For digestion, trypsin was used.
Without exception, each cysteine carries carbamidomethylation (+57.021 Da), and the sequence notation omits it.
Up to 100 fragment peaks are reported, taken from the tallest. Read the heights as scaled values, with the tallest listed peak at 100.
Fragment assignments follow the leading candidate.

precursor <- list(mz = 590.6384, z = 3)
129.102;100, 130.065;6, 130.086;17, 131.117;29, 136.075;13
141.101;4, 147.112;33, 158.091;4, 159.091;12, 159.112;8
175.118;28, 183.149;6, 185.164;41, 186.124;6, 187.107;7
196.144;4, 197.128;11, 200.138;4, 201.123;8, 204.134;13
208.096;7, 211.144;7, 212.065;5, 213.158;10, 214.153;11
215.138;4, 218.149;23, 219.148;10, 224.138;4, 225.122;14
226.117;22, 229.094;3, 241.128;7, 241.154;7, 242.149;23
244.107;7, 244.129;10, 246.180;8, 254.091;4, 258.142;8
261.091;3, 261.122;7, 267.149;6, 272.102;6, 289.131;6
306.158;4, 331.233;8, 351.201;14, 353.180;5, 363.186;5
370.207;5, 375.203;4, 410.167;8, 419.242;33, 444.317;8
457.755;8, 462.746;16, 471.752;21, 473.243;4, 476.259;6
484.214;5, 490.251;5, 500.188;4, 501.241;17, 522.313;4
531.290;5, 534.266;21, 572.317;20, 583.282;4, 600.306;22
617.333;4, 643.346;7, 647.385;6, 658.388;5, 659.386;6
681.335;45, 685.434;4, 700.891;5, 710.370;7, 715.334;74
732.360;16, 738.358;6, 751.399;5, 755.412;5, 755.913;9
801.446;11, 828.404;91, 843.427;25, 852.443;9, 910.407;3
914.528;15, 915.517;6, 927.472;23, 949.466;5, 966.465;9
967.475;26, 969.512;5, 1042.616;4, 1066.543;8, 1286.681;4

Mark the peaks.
{"158.091": "y1-NH3", "175.118": "y1", "241.128": "b2-NH3", "289.131": "y2-NH3", "306.158": "y2", "410.167": "int. FFD", "419.242": "y3", "462.746": "b8-H2O^2+", "471.752": "b8^2+", "473.243": "a4", "484.214": "b4-NH3", "501.241": "b4", "534.266": "y4", "583.282": "b5-NH3", "600.306": "b5", "681.335": "y5", "715.334": "b6", "828.404": "y6", "843.427": "b7", "927.472": "y7"}

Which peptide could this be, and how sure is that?
- TRENVDKVFFDLMR 99%

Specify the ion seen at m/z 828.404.
The peak at m/z 828.404 is the ion y6, which here means the last 6 residues (FFDLMR), charge 1+.

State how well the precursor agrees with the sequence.
By calculation the m/z is 590.6383, which means an error of +0.2 ppm.